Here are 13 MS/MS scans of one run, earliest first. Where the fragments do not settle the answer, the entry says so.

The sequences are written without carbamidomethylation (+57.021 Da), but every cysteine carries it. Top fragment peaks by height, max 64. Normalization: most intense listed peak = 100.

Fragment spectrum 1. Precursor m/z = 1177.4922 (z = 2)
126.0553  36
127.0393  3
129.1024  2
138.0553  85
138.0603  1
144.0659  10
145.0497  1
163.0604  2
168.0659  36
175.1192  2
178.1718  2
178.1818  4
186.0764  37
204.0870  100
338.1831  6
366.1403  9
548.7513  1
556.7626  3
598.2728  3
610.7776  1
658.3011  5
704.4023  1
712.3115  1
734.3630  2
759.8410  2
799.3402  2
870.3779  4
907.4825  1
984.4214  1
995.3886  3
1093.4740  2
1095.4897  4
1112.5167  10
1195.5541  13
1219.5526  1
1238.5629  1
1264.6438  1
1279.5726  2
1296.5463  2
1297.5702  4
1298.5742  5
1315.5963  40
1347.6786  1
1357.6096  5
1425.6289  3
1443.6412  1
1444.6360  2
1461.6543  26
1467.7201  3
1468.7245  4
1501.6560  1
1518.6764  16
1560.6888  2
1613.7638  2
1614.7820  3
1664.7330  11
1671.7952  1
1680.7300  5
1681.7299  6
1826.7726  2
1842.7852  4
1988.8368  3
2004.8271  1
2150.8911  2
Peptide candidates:
#1 KN[Glycan:HexNAc3Hex3Fuc1]ASNMEYR (probable, 90%)
Elemental formula: C93H152N18O50S
Calculated monoisotopic mass: 2352.9625 Da
Peaks accounted for: oxonium HexNAc (204.0870), oxonium HexNAc fragment (138.0553), Y1 (1315.5963), oxonium HexNAc-H2O (186.0764), oxonium HexNAc-2H2O (168.0659), Y1+Fuc (1461.6543), Y2 (1518.6764), Y2+Fuc (1664.7330), Y0 (1112.5167), oxonium HexNAc fragment (144.0659), oxonium HexHexNAc (366.1403), Y3 isotope (1681.7299), y2 (338.1831), Y1 2+ (658.3011), Y3 (1680.7300), y7 (870.3779), Y4 (1842.7852), Y0 2+ (556.7626), y1 (175.1192), y6 (799.3402), Y2 2+ (759.8410), y8 (984.4214), y5 (712.3115), Y5 (2004.8271)

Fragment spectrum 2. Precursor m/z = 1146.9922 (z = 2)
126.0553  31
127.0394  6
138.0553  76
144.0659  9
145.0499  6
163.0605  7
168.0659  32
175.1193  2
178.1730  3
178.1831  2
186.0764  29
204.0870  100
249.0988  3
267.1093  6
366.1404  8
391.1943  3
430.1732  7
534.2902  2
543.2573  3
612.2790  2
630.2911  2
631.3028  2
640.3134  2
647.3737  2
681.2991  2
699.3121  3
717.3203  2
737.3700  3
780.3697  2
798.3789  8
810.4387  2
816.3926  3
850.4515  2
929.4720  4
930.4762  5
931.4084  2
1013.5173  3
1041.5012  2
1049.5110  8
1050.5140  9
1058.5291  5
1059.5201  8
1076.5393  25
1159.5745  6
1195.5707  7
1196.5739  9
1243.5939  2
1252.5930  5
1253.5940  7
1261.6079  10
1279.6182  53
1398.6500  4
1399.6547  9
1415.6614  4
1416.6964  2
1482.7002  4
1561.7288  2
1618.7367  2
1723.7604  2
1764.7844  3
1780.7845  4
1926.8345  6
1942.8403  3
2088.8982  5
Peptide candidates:
#1 EHYLSSVNK with an N-glycan of about 1216 Da, composition not settled (probable, 90%)
Peaks accounted for: oxonium HexNAc (204.0870), oxonium HexNAc fragment (138.0553), Y1 (1279.6182), oxonium HexNAc-2H2O (168.0659), oxonium HexNAc-H2O (186.0764), Y0 (1076.5393), oxonium HexNAc fragment (144.0659), oxonium HexHexNAc (366.1404), b7-H2O (798.3789), b3 (430.1732), b2 (267.1093), y8-NH3 (930.4762), Y2 (1482.7002), b4 (543.2573), b7 (816.3926), b2-H2O (249.0988), b6-H2O (699.3121), Y1 2+ (640.3134), b5-H2O (612.2790), y7 (810.4387), b5 (630.2911), y5 (534.2902), b6 (717.3203), y6 (647.3737)

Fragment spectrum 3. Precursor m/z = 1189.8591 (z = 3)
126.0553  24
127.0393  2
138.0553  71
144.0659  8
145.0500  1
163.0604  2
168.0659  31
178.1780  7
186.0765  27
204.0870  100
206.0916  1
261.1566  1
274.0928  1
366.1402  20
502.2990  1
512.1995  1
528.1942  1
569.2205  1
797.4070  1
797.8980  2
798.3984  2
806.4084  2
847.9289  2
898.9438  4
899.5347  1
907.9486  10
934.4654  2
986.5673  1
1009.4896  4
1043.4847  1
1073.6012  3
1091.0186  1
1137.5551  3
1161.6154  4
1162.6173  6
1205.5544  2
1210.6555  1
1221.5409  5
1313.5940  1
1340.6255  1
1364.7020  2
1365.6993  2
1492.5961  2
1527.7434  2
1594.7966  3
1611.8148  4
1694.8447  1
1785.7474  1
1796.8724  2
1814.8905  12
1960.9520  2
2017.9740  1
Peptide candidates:
#1 EASNHSSGAGLVQINK carrying about 1956 Da of N-glycan of unsettled composition (probable, 90%)
Peaks accounted for: oxonium HexNAc (204.0870), oxonium HexNAc fragment (138.0553), oxonium HexNAc-2H2O (168.0659), oxonium HexNAc-H2O (186.0765), oxonium HexHexNAc (366.1402), Y1 (1814.8905), Y1 2+ (907.9486), oxonium HexNAc fragment (144.0659), Y0 (1611.8148), Y2 2+ (1009.4896), y11 (1073.6012), Y0 2+ (806.4084), Y1+Fuc (1960.9520), y10 (986.5673), y4 (502.2990), y2 (261.1566), Y2 (2017.9740), oxonium HexHexNAcFuc (512.1995), oxonium Hex2HexNAc (528.1942), y9 (899.5347), y12 (1210.6555)

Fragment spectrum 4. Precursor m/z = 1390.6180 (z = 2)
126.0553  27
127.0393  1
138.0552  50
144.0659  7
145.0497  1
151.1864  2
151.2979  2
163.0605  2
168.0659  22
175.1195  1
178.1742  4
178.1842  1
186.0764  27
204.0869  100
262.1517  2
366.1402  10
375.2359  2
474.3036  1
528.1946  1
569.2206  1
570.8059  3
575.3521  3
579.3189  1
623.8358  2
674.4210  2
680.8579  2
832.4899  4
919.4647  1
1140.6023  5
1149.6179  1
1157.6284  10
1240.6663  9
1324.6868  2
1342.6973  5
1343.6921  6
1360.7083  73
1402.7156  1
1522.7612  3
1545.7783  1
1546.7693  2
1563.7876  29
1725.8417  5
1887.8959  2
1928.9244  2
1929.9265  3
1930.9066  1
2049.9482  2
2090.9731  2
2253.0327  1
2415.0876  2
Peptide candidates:
#1 NPNGTVTVISR, glycosylated (about 1623 Da of glycan, composition uncertain) (probable, 90%)
Peaks accounted for: oxonium HexNAc (204.0869), Y1 (1360.7083), oxonium HexNAc fragment (138.0552), Y2 (1563.7876), oxonium HexNAc-H2O (186.0764), oxonium HexNAc-2H2O (168.0659), Y0 (1157.6284), oxonium HexHexNAc (366.1402), oxonium HexNAc fragment (144.0659), Y3 (1725.8417), y8 (832.4899), y5 (575.3521), y3 (375.2359), Y1 2+ (680.8579), Y4 (1887.8959), y6 (674.4210), y2 (262.1517), Y5 (2049.9482), Y0 2+ (579.3189), y1 (175.1195), oxonium Hex2HexNAc (528.1946), y4 (474.3036)

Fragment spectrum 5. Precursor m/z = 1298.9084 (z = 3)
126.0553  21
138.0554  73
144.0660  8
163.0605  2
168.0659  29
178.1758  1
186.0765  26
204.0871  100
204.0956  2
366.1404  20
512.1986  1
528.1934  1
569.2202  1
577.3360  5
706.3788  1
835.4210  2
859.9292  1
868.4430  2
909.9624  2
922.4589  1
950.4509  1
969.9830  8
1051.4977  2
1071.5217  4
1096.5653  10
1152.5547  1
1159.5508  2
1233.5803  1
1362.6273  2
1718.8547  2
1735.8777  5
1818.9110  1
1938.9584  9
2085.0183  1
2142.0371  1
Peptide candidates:
#1 IISENKTDEEPGYIK plus an N-glycan near 2159 Da; its composition is open (probable, 90%)
Peaks accounted for: oxonium HexNAc (204.0871), oxonium HexNAc fragment (138.0554), oxonium HexNAc-2H2O (168.0659), oxonium HexNAc-H2O (186.0765), oxonium HexHexNAc (366.1404), Y1 (1938.9584), oxonium HexNAc fragment (144.0660), Y1 2+ (969.9830), y5 (577.3360), Y0 (1735.8777), Y2 2+ (1071.5217), y9 (1051.4977), Y0 2+ (868.4430), b10 (1159.5508), y7 (835.4210), oxonium HexHexNAcFuc (512.1986), Y1+Fuc (2085.0183), Y2 (2142.0371), Y4 2+ (1233.5803), y8 (950.4509), oxonium Hex2HexNAc (528.1934), Y3 2+ (1152.5547), y6 (706.3788)

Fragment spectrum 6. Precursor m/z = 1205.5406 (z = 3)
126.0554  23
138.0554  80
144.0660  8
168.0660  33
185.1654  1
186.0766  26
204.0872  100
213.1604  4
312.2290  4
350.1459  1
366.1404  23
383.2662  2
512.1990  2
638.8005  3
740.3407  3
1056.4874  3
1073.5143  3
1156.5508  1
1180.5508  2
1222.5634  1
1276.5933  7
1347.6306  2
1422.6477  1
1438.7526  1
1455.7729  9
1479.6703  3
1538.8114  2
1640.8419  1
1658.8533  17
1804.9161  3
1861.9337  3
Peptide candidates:
#1 VLVAPPSEEANTTK with an N-glycan of about 2159 Da, composition not settled (probable, 90%)
Peaks accounted for: oxonium HexNAc (204.0872), oxonium HexNAc fragment (138.0554), oxonium HexNAc-2H2O (168.0660), oxonium HexNAc-H2O (186.0766), oxonium HexHexNAc (366.1404), Y1 (1658.8533), Y0 (1455.7729), oxonium HexNAc fragment (144.0660), b3 (312.2290), b2 (213.1604), y10 (1073.5143), y10-NH3 (1056.4874), Y2 (1861.9337), Y1+Fuc (1804.9161), oxonium HexHexNAcFuc (512.1990), b4 (383.2662), a2 (185.1654)

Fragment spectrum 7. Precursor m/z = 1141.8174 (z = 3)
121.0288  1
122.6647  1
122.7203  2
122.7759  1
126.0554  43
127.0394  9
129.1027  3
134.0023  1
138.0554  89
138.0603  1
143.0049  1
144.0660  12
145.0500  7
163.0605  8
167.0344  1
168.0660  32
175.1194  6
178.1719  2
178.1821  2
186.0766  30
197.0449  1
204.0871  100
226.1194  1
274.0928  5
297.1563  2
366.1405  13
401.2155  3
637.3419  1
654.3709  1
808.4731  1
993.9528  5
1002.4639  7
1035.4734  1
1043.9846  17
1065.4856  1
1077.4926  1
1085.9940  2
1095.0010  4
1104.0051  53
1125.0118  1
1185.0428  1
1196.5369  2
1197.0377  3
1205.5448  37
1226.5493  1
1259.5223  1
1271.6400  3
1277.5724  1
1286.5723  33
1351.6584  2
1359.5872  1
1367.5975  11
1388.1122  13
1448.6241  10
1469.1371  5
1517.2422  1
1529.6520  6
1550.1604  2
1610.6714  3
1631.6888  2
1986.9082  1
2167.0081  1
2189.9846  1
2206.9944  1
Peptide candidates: no confident match

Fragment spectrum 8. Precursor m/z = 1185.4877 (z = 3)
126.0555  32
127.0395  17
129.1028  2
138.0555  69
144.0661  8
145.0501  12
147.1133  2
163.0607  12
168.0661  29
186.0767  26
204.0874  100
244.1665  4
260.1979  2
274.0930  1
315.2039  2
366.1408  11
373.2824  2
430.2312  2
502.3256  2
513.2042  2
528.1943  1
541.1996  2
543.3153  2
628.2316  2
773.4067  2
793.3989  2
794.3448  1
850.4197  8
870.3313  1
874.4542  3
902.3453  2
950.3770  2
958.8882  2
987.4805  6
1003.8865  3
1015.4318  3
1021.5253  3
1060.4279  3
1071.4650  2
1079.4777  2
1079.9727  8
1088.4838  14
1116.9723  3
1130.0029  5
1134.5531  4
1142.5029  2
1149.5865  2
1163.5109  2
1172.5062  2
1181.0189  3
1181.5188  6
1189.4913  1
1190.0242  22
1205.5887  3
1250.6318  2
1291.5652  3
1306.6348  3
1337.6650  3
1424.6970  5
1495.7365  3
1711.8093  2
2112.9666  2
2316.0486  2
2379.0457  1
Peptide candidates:
#1 WGCHSN[Glycan:HexNAc2Hex6]QTAFHGCMELLK (probable, 90%)
Elemental formula: C145H224N30O67S3
Calculated monoisotopic mass: 3553.4205 Da
Species: Mus musculus
Peaks accounted for: oxonium HexNAc (204.0874), oxonium HexNAc fragment (138.0555), oxonium HexNAc-2H2O (168.0661), oxonium HexNAc-H2O (186.0767), Y1 2+ (1190.0242), Y0 2+ (1088.4838), oxonium HexHexNAc (366.1408), y7 (850.4197), oxonium HexNAc fragment (144.0661), y8 (987.4805), y9 (1134.5531), b17 2+ (1015.4318), y11 (1306.6348), y10 (1205.5887), Y2 2+ (1291.5652), y1 (147.1133), b4 (541.1996), b5 (628.2316), b16 2+ (958.8882), y3 (373.2824), b15 2+ (902.3453), b9-NH3 2+ (513.2042), y4 (502.3256), b16-NH3 2+ (950.3770), y1-H2O (129.1028), y2 (260.1979), y6 (793.3989), b10 (1189.4913), oxonium Hex2HexNAc (528.1943), Y1 (2379.0457), b7 (870.3313)

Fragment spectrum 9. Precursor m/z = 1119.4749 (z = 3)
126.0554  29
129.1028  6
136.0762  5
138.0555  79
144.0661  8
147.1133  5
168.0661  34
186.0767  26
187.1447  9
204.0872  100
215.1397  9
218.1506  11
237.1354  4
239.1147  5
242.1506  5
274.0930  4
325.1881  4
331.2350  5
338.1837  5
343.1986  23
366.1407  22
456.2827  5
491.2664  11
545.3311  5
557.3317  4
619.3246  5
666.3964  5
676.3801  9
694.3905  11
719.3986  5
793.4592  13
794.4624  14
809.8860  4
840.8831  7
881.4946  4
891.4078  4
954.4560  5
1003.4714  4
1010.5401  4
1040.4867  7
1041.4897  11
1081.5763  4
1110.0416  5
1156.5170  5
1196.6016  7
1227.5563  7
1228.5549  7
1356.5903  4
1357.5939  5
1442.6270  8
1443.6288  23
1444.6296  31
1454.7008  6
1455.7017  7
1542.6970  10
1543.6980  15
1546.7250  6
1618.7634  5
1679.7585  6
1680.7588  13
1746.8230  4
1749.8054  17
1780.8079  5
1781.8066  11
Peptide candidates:
#1 GN[Glycan:HexNAc5Hex4Fuc1]YSCFVSSPSITK (probable, 90%)
Elemental formula: C137H218N22O72S
Calculated monoisotopic mass: 3355.3794 Da
Peaks accounted for: oxonium HexNAc (204.0872), oxonium HexNAc fragment (138.0555), oxonium HexNAc-2H2O (168.0661), oxonium HexNAc-H2O (186.0767), oxonium HexHexNAc (366.1407), Y1 (1749.8054), internal-IT-CO (187.1447), internal-IT (215.1397), oxonium HexNAc fragment (144.0661), Y0 (1546.7250), y1-H2O (129.1028), Imm-Y (136.0762), y1 (147.1133), y7 (719.3986), y5 (545.3311)

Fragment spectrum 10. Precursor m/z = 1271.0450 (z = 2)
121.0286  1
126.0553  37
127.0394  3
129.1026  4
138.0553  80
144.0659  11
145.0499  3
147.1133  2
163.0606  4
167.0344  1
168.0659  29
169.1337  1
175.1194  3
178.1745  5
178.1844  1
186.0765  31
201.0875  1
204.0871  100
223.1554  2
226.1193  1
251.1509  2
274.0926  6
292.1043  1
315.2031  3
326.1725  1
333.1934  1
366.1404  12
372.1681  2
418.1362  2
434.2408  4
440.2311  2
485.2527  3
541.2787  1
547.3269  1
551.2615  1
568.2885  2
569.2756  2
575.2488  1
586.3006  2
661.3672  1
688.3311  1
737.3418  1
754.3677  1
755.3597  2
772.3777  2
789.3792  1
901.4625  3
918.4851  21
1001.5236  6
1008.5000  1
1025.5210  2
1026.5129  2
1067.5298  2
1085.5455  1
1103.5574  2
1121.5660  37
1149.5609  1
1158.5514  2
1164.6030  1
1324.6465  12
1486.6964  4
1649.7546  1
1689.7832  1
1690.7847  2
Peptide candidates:
#1 WANITWK plus an N-glycan near 1623 Da; its composition is open (probable, 90%)
Peaks accounted for: oxonium HexNAc (204.0871), oxonium HexNAc fragment (138.0553), Y1 (1121.5660), oxonium HexNAc-H2O (186.0765), oxonium HexNAc-2H2O (168.0659), Y0 (918.4851), oxonium HexHexNAc (366.1404), Y2 (1324.6465), oxonium HexNAc fragment (144.0659), y3 (434.2408), Y3 (1486.6964), y1-H2O (129.1026), b4 (485.2527), b6-NH3 (755.3597), b3 (372.1681), b6 (772.3777), b5 (586.3006), b5-NH3 (569.2756), b5-H2O (568.2885), y1 (147.1133), b6-H2O (754.3677), y4 (547.3269), y5 (661.3672), y2 (333.1934)

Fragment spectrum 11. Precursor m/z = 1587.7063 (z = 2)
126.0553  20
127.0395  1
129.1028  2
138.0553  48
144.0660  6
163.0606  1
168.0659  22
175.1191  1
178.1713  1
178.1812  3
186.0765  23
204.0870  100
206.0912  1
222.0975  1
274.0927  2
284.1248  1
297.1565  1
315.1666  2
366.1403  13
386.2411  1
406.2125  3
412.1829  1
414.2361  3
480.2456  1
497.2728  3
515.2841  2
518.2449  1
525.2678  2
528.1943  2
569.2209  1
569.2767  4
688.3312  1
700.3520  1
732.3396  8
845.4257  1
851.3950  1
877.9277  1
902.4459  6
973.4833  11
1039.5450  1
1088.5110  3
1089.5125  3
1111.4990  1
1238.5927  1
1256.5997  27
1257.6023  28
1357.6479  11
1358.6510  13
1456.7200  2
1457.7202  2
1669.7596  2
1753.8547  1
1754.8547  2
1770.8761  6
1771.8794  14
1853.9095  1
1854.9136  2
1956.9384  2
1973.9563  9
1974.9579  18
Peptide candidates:
#1 ISNVTPADAGIYYCVK, glycosylated (about 1404 Da of glycan, composition uncertain) (probable, 90%)
Peaks accounted for: oxonium HexNAc (204.0870), oxonium HexNAc fragment (138.0553), y11 isotope (1257.6023), y11 (1256.5997), oxonium HexNAc-H2O (186.0765), oxonium HexNAc-2H2O (168.0659), Y1 isotope (1974.9579), Y0 isotope (1771.8794), y12 isotope (1358.6510), oxonium HexHexNAc (366.1403), y12 (1357.6479), y8 (973.4833), Y1 (1973.9563), y5 (732.3396), Y0 (1770.8761), oxonium HexNAc fragment (144.0660), y7 (902.4459), y4 (569.2767), b4 (414.2361), y9 isotope (1089.5125), b5-H2O (497.2728), y3 (406.2125), y9 (1088.5110), y13 isotope (1457.7202), b5 (515.2841), y13 (1456.7200), internal-PADAGI (525.2678), y1-H2O (129.1028), oxonium Hex2HexNAc (528.1943), b3 (315.1666), y6 (845.4257), internal-PAD (284.1248), a4 (386.2411), internal-PADAG (412.1829), y11-H2O (1238.5927), b3-H2O (297.1565), b11 (1039.5450)

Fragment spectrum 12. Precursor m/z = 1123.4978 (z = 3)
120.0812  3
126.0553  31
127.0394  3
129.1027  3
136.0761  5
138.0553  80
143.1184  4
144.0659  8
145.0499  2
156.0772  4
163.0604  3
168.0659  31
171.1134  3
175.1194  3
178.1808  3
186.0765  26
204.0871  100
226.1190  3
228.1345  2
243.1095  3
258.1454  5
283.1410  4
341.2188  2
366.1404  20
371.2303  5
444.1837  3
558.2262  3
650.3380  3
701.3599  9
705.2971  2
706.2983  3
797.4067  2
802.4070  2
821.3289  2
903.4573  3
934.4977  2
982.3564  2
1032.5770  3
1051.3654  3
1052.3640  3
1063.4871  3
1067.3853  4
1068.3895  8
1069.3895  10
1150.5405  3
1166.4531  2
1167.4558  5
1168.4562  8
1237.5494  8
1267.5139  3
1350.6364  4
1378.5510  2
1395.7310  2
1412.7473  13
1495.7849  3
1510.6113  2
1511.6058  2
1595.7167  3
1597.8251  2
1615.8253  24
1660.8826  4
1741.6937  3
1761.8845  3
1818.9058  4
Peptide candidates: not identified

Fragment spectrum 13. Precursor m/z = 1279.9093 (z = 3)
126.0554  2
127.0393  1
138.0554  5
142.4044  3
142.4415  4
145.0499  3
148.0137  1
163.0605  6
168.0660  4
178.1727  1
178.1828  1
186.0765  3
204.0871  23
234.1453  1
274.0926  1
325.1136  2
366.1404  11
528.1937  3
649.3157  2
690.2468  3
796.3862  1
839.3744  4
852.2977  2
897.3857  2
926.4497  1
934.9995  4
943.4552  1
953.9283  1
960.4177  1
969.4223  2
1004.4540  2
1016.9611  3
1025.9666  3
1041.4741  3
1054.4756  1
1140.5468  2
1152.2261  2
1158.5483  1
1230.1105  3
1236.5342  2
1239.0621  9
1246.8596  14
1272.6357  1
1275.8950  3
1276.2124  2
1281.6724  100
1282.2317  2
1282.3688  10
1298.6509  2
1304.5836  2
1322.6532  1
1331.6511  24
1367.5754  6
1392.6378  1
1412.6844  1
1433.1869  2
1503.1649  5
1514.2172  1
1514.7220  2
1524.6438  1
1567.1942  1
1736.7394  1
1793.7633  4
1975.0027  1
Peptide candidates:
#1 IQFGGANVSGFQIVDYDDSLVSK plus an N-glycan near 1379 Da; its composition is open (probable, 90%)
Peaks accounted for: Y1 2+ (1331.6511), oxonium HexNAc (204.0871), oxonium HexHexNAc (366.1404), oxonium HexNAc fragment (138.0554), oxonium HexNAc-2H2O (168.0660), oxonium Hex2HexNAc (528.1937), oxonium HexNAc-H2O (186.0765), Y0 2+ (1230.1105), y9 (1041.4741), y10 (1140.5468), Y3 2+ isotope (1514.7220), Y2 2+ (1433.1869), y2 (234.1453), y17 2+ (943.4552), Y3 2+ (1514.2172), y8 (926.4497)

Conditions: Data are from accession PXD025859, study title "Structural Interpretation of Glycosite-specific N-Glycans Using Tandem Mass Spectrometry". Recorded for this sample: organism: Mus musculus; material: brain; treatment: untreated; extract: MAX glycopeptide enrichment. Peptides were generated by digestion with trypsin. Recorded with HCD fragmentation (instrument: Orbitrap Fusion Lumos).